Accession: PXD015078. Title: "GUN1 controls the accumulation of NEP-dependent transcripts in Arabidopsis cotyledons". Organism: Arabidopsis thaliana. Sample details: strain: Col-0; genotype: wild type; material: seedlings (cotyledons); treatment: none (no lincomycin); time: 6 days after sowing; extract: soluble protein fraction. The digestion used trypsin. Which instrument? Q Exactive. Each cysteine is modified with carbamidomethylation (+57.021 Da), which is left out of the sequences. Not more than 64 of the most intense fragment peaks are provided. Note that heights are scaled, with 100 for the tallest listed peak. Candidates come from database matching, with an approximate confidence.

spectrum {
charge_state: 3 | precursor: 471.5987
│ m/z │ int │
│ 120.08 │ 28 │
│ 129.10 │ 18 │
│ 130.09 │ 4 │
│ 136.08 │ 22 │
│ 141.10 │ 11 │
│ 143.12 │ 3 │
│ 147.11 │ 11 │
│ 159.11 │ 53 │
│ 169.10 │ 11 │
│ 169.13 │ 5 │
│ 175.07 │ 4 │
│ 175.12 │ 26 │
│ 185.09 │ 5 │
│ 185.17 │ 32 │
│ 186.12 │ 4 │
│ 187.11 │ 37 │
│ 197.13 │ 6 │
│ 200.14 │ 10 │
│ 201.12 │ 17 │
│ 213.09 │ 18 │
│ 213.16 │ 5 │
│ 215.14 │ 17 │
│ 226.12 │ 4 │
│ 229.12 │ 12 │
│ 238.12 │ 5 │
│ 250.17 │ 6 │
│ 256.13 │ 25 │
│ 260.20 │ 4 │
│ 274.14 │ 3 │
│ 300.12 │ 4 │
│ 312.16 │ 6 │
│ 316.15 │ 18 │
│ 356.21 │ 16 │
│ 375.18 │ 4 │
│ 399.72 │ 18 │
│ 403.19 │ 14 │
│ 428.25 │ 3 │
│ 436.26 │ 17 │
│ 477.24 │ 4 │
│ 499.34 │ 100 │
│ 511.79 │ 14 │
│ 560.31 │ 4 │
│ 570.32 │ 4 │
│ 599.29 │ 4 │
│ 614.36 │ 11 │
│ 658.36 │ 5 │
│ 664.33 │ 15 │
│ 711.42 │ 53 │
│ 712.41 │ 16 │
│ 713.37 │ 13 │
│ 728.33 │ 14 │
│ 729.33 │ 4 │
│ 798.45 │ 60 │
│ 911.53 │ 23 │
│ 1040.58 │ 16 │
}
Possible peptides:
#1 VSSVEISPDPVKR	confident
PTMs: none | Calculated monoisotopic mass: 1411.7671 Da | Matched intensity: 65% | Bonds covered: 9 of 12 | Measured neutral mass: 1411.774 Da | Residues whose order the peaks leave open: V1-S2, P10-K12
What each peak is: a2 159.11, b2-H2O 169.10, internal-PV-CO 169.13, internal-SS 175.07, y1 175.12, internal-SP 185.09, b2 187.11, internal-PV 197.13, internal-IS 201.12, internal-PD 213.09, internal-VE 229.12, y4++ 250.17, b3-H2O 256.13, b3 274.14, internal-SPD 300.12, internal-DPV 312.16, internal-SVE 316.15, y6++ 356.21, internal-SSVE 403.19, y4 499.34, y9-H2O++ 511.79, y5 614.36, y6 711.42, y7 798.45, y8 911.53, y9 1040.58